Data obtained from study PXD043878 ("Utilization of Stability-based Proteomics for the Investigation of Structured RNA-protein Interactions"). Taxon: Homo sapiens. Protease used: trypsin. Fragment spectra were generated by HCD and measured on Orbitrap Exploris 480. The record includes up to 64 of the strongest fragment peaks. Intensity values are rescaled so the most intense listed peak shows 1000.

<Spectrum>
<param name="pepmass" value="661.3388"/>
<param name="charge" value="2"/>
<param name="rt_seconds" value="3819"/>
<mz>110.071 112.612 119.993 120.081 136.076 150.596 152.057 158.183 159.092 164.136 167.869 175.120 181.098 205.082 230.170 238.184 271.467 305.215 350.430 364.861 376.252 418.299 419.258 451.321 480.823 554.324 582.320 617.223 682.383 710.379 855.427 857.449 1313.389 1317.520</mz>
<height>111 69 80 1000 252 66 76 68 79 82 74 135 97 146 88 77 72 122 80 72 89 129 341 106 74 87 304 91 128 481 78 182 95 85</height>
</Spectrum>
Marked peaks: y2 +GE 205.082, b1 +[+304.2071]-N 419.258, b2 +Y 582.320, b3 +Q 710.379, b4 +F 857.449, a2 554.324, a3 682.383, imm F 120.081, imm Y 136.076, tag ion 305.215
Peptide candidates:
1. [+304.2071]-NYQFFIGE	very high, 98%
Modifications: a TMTpro tag on the N-terminus; Elemental formula: C57[13C]7H89N11[15N]2O17; Theoretical neutral mass: 1320.6675 Da; Error: -3.4 ppm; Explained intensity: 59%; Measured neutral mass: 1320.663 Da; Specificity: one end was not made by the enzyme